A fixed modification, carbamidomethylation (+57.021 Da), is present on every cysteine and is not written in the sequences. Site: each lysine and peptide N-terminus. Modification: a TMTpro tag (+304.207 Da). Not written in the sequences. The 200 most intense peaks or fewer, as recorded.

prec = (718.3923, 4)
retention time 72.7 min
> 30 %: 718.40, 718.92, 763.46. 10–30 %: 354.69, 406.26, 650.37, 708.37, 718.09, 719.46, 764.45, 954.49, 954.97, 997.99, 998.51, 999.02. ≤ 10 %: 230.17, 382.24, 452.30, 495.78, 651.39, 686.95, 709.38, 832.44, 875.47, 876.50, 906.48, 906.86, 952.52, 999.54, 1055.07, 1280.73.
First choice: TPFLLSGTSYKDLMPHDLAR
ID confidence: 90%
Formula: C118[13C]14H210N28[15N]4O36S
Share of listed intensity explained: 33%
Cleavages seen: 7 of 19
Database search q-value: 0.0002
Observed mass: 2869.540 Da
Residues whose order the peaks leave open: P2-F3, G7-T8, S9-M14, P15-R20
Annotation:
b(4)	763.46
b(3)	650.37
y(15)²⁺	997.99
y(6)	708.37
y(14)²⁺	954.49
b(1)	406.26
b(4) iso1	764.45
y(6)²⁺	354.69
y(6) iso1	709.38
y(12)²⁺	875.47

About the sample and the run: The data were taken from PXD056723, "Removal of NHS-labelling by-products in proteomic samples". Species in the dataset: Homo sapiens and Bos taurus. Experimental condition: strain: Expi293; material: cell line tryptic peptides; treatment: Tris quench. Digestion protease: trypsin. The mass spectrometer used was Orbitrap Ascend, with HCD as the fragmentation method.